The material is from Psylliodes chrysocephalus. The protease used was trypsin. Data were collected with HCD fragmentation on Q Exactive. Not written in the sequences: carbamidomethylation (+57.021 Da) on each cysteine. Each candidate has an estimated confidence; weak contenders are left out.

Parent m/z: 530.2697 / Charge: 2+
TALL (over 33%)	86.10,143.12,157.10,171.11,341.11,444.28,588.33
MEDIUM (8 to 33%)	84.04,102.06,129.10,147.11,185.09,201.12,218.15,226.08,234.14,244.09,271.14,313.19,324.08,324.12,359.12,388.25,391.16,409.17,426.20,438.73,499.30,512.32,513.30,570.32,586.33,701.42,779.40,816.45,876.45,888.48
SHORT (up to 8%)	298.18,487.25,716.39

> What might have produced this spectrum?
ENDLGSPLSK - 99%

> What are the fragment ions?
immonium E-H2O at 84.04 | immonium L/I at 86.10 | a1 at 102.06 | y1-H2O at 129.10 | int(LG-CO) at 143.12 | y1 at 147.11 | int(SP-CO) at 157.10 | int(LG) at 171.11 | int(SP) at 185.09 | int(LS) at 201.12 | b2-H2O at 226.08 | y2 at 234.14 | b2 at 244.09 | int(SPL) at 298.18 | b3-H2O at 341.11 | b3 at 359.12 | y4 at 444.28 | y5-H2O at 513.30 | y6-H2O at 570.32 | y6 at 588.33 | y7 at 701.42 | y8 at 816.45

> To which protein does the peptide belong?
Peptidase S1 domain-containing protein (PSYICH_LOCUS1643, A0A9P0CAT5), residues 200 to 209.

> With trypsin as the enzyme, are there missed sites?
Zero.

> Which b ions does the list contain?
b2 and b3.

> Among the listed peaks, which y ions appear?
y1, y2, y4, y6, y7 and y8.